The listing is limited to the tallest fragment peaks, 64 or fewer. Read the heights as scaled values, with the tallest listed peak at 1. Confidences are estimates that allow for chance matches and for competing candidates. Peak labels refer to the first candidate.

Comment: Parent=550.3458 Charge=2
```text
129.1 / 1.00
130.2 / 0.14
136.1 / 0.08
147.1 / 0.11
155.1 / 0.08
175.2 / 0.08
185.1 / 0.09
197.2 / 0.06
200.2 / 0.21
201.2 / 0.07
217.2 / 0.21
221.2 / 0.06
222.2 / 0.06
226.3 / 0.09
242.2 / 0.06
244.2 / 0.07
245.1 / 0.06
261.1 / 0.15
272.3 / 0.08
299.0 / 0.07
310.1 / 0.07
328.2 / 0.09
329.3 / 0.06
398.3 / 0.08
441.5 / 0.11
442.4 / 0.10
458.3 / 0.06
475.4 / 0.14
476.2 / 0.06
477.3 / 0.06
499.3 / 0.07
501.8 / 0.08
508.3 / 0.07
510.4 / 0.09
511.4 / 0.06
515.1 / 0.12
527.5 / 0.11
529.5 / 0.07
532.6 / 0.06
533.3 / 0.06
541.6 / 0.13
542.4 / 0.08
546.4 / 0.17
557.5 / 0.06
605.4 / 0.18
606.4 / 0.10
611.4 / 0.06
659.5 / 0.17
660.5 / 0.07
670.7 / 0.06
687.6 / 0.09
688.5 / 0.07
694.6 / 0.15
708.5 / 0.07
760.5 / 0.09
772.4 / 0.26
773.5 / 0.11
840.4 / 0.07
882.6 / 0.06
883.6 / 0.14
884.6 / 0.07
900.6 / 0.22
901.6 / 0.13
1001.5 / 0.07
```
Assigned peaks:
mz,ion
147.1,y1 +K
261.1,y2 +N
475.4,y4 +TI
546.4,y5 +A
659.5,y6 +L
772.4,y7 +L
900.6,y8 +Q
515.1,y9²⁺ +K
200.2,b2 +AK
328.2,b3 +Q
129.1,y1-H2O
244.2,y2-NH3
458.3,y4-NH3
882.6,y8-H2O
883.6,y8-NH3
708.5,b7-H2O
541.6,parent-H2O²⁺
476.2,y4 13C
660.5,y6 13C
773.5,y7 13C
884.6,y8-NH3 13C
901.6,y8 13C
First choice: AKQLLATINK
Estimated confidence: 0.99
Molecular formula: C49H90N14O14
Calculated monoisotopic mass: 1098.6761 Da
Mass error: +0.9 ppm
Bond coverage: 8 of 9
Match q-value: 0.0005
Neutral mass: 1098.677 Da

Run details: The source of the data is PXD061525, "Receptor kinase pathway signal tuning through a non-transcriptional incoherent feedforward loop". The sample comes from Arabidopsis thaliana. Conditions of this sample: treatment: mock; material: seedlings; time: 2 h treatment; extract: anti-GFP immunoprecipitate, MAKR5 gel band 60-100 kDa. Protein digestion was performed with trypsin. Instrument | Orbitrap Fusion. Low-resolution MS/MS; allow 0.5 m/z on fragment masses.